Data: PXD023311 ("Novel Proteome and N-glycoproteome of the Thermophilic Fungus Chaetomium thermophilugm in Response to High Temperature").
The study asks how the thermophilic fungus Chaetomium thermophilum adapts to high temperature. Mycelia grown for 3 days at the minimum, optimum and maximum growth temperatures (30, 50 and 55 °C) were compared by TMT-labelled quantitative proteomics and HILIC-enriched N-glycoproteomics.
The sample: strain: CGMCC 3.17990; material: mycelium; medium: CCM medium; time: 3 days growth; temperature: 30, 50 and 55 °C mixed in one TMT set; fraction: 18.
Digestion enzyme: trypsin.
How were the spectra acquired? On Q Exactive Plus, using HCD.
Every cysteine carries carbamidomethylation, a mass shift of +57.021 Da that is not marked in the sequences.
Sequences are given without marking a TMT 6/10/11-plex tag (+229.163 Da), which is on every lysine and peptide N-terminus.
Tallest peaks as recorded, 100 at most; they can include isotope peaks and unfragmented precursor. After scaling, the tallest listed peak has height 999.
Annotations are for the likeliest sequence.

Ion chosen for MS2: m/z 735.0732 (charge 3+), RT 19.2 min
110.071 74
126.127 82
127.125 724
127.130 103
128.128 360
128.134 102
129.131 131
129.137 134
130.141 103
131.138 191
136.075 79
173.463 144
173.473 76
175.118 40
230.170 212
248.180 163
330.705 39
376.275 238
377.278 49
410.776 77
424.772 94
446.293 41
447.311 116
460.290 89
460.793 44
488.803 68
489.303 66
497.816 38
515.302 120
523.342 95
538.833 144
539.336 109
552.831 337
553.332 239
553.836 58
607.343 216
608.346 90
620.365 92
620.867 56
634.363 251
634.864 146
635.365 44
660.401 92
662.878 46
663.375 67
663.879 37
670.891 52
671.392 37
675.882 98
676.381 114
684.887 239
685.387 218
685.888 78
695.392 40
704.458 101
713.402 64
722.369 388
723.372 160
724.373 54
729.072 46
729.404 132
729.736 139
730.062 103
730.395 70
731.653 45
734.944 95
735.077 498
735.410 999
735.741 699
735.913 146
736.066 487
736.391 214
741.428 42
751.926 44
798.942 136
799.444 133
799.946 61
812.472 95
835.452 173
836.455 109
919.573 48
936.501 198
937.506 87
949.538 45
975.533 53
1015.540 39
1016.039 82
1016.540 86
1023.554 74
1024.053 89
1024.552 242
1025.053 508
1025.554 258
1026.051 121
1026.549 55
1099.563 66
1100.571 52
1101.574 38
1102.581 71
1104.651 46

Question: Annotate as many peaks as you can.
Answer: y1 (376.275), y2 (447.311), y3 (607.343), y4 (722.369), y5 (835.452), y6 (936.501), y7 (1099.563), b3^2+ (424.772), b4 (919.573), b4^2+ (460.290), b5^2+ (488.803), b6 (1104.651), b6^2+ (552.831), b7^2+ (634.363), b8^2+ (684.887), b9^2+ (741.428), b10^2+ (798.942), b8-H2O^2+ (675.882), precursor-H2O^3+ (729.072), precursor-NH3^3+ (729.404), precursor^3+ (735.077), imm Y (136.075), cleaved tag (230.170), reporter ion (126.127), reporter ion (127.125), reporter ion (127.130), reporter ion (128.128), reporter ion (128.134), reporter ion (129.131), reporter ion (129.137), reporter ion (130.141), reporter ion (131.138), y1 isotope (377.278), b4^2+ isotope (460.793), b5^2+ isotope (489.303), b6^2+ isotope (553.332), b6^2+ 2nd isotope (553.836), y3 isotope (608.346), b7^2+ isotope (634.864), b7^2+ 2nd isotope (635.365), b8-H2O^2+ isotope (676.381), b8^2+ isotope (685.387), b8^2+ 2nd isotope (685.888), y4 isotope (723.372), y4 2nd isotope (724.373), precursor-NH3^3+ isotope (729.736), precursor^3+ isotope (735.410), precursor^3+ 2nd isotope (735.741), b10^2+ isotope (799.444), b10^2+ 2nd isotope (799.946), y5 isotope (836.455), y6 isotope (937.506), y7 isotope (1100.571), y7 2nd isotope (1101.574)

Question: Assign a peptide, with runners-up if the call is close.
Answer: KNFAGQYTIDCAK, 99%

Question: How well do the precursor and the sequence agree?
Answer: Error in ppm: -4.4 (calculated m/z 735.0765).

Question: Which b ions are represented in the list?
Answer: b3, b4, b5, b6, b7, b8, b9 and b10.